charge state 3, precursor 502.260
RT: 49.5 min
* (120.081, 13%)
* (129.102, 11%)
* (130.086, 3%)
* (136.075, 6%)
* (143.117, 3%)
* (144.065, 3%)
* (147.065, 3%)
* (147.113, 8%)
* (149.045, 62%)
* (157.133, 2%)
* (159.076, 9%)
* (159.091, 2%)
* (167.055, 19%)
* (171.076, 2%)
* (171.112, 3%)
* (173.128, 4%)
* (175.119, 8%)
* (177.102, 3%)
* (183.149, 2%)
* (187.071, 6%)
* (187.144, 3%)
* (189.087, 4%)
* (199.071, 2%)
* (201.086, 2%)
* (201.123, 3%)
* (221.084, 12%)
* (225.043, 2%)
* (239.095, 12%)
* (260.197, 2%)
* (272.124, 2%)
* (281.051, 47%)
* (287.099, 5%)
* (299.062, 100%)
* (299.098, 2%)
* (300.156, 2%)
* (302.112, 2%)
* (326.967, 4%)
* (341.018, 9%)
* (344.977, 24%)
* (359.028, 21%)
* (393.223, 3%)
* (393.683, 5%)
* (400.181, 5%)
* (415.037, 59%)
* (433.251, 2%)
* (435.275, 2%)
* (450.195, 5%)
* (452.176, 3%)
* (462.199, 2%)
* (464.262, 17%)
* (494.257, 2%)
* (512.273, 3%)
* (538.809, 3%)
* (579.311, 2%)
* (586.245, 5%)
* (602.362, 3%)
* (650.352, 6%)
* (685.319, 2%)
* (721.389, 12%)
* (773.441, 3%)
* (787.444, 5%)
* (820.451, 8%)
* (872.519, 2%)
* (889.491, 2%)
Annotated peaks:
147.11,y1 +K
260.20,y2 +L
579.31,y4 +EW[+3.9949]
650.35,y5 +A
721.39,y6 +A
820.45,y7 +V
187.07,b2 +DA
300.16,b3 +L
586.25,b6 +GND
685.32,b7 +V
129.10,y1-H2O
130.09,y1-NH3
433.25,y3-NH3
159.08,a2
159.09,imm W
Assignment: DALGNDVVAAEW[+3.9949]LK (confidence 40%)
Neutral mass: 1503.758 Da

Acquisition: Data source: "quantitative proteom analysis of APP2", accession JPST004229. The analysed material came from Arabidopsis thaliana. The digesting enzyme was trypsin. Recorded with HCD fragmentation (instrument: Orbitrap Exploris 480).